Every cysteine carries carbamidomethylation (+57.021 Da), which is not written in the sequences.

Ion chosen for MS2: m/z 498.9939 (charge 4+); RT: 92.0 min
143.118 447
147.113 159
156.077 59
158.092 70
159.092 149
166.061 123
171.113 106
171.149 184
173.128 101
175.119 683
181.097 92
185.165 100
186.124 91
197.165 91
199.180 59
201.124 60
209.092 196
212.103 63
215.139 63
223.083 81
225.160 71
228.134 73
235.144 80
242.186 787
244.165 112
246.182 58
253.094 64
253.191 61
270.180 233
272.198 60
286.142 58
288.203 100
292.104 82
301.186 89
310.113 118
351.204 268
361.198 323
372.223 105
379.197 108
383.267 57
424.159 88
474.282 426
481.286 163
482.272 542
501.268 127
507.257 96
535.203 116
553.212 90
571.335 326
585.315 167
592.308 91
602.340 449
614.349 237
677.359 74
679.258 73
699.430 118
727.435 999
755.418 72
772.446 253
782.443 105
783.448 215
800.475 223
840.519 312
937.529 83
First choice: (fo)-HGSWGSGLDMHTKPWIR, probable, 90%
Calculated mass: 1991.9424 Da
Precursor mass error: +2.0 ppm
Precursor neutral mass: 1991.946 Da
Annotation:
175.119 → y1
288.203 → y2
474.282 → y3
571.335 → y4
699.430 → y5
800.475 → y6
937.529 → y7
592.308 → y9++
677.359 → y11++
166.061 → b1
223.083 → b2
310.113 → b3
553.212 → b5
158.092 → y1-NH3
783.448 → y6-NH3
292.104 → b3-H2O
535.203 → b5-H2O
679.258 → b7-H2O
286.142 → int. GLD
159.092 → imm W

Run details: The sample comes from Rattus norvegicus. The sample: strain: Sprague-Dawley; material: liver; treatment: disulfiram; dose: 100 mg/kg body weight; medium: standard diet; time: 12 weeks. The proteins were cleaved with trypsin. The measurements used Q Exactive as the mass spectrometer and HCD for fragmentation.